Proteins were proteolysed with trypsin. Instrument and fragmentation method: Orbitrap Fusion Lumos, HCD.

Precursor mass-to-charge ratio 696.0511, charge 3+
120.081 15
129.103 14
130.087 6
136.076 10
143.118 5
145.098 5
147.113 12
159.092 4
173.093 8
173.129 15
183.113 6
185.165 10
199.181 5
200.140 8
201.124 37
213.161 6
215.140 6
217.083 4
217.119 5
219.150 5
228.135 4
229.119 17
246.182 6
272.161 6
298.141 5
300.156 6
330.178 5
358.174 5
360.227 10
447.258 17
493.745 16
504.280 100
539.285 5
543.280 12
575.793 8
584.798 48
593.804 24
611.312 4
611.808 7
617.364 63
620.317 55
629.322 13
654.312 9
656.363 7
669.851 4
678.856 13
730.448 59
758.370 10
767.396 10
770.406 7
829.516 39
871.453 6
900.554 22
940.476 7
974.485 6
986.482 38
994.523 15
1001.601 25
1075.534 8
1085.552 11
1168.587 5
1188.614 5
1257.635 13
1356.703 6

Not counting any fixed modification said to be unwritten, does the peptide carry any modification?
Modifications to report: none.

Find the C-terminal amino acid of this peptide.
Lysine, symbol K.

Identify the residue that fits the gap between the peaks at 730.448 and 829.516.
Peak-to-peak difference 99.068; matches valine (V), residue mass 99.068.

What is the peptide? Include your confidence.
DLAKDLNTDVTAVLLGSNVK [99%]

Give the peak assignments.
y(5) = 504.28; y(6) = 617.36; y(7) = 730.45; b(12)-H2O++ = 620.32; b(11)-H2O++ = 584.80; y(8) = 829.52; b(9) = 986.48; a(2) = 201.12; y(10) = 1001.60; b(11)++ = 593.80; y(9) = 900.55; b(2) = 229.12; y(4) = 447.26; b(9)++ = 493.75; y(1)-H2O = 129.10; b(12)++ = 629.32; b(12) = 1257.64; b(13)++ = 678.86; y(1) = 147.11; b(5) = 543.28; b(10) = 1085.55; y(3) = 360.23; internal VL-CO = 185.17; internal AK = 200.14; internal TA = 173.09; b(6) = 656.36; b(7) = 770.41; b(13) = 1356.70; b(3) = 300.16; b(8) = 871.45; internal VL = 213.16; y(1)-NH3 = 130.09; a(3) = 272.16; y(2) = 246.18; internal TA-CO = 145.10; internal GSNV = 358.17; b(11)-H2O = 1168.59; internal LN = 228.14; b(13)-H2O++ = 669.85; internal TD = 217.08

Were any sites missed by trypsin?
1 altogether: after K4.

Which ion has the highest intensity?
The peak at m/z 504.280 belongs to y(5), i.e. the last 5 residues (GSNVK), charge 1+.

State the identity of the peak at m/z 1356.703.
m/z 1356.703, ion b(13), the first 13 residues (DLAKDLNTDVTAV), charge 1+.

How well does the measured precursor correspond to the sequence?
The error is -0.1 ppm relative to the theoretical m/z of 696.0512.